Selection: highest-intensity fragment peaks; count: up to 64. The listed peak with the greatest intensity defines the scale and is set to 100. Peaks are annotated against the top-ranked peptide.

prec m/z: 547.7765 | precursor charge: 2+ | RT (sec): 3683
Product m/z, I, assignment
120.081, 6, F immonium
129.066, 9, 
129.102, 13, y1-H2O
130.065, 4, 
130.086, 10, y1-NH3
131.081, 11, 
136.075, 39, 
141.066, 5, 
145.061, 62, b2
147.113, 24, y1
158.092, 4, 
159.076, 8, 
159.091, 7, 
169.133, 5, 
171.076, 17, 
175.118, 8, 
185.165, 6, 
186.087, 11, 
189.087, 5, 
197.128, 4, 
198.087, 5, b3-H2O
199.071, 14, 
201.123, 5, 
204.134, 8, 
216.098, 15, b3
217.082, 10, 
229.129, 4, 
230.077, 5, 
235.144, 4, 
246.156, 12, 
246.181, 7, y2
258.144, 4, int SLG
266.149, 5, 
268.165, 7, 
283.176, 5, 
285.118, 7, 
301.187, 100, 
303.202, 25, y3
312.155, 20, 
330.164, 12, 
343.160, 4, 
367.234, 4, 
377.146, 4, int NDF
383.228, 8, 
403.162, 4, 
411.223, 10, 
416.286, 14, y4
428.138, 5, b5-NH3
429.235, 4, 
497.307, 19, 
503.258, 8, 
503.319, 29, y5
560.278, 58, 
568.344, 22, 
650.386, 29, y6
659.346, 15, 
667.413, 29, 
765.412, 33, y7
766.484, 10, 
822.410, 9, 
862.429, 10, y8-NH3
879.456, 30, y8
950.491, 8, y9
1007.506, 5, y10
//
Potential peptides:
1. SGANDFSLGVK (confidence 99%)
Chemical formula: C47H75N13O17; Calculated mass: 1093.5404 Da; Intensity explained: 37%; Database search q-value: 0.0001; Precursor neutral mass: 1093.538 Da
Probably mixed in: ESLVVAPVPGK [z=2] - y2 204.134, b2 217.082, y3 301.187, b3 330.164, b4 429.235, y5 497.307, y6 568.344, y7 667.413, y8 766.484

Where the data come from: The sample under study is from Marchantia polymorpha. Cleaved with trypsin. Mass spectrometer Orbitrap Exploris 480, fragmentation HCD.